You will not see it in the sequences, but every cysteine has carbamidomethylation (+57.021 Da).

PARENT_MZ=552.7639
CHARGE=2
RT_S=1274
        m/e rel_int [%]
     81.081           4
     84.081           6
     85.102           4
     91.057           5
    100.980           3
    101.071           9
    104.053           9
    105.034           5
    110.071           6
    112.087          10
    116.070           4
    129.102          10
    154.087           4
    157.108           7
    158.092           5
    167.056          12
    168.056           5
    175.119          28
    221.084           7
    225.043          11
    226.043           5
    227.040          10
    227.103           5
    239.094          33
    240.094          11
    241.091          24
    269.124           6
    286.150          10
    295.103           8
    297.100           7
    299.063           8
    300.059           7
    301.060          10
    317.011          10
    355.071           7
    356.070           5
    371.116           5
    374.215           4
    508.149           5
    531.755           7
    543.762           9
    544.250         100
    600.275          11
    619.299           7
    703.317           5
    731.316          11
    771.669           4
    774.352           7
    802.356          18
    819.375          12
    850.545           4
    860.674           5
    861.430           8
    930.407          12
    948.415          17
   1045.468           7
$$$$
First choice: REAENMAQR
Match probability: 99%
Alternative assignments: none in contention
Elemental formula: C42H73N17O16S | Calculated mass: 1103.5142 Da | Precursor neutral mass: 1103.513 Da | Stretches of unproven order: A3-E4
Labelled peaks: 101.07 (imm. Q) | 104.05 (imm. M) | 112.09 (imm. R-NH3) | 157.11 (y1-H2O) | 158.09 (y1-NH3) | 175.12 (y1) | 269.12 (b2-NH3) | 286.15 (b2) | 374.22 (y3) | 543.76 (p-H2O++) | 544.25 (p-NH3++) | 600.28 (b5) | 619.30 (y5) | 703.32 (a6) | 731.32 (b6) | 774.35 (a7) | 802.36 (b7) | 819.38 (y7) | 930.41 (b8) | 948.42 (y8)

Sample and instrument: The study covers Homo sapiens and Mus musculus. Proteolytic enzyme: trypsin. The mass spectrometer used for acquisition was Q Exactive.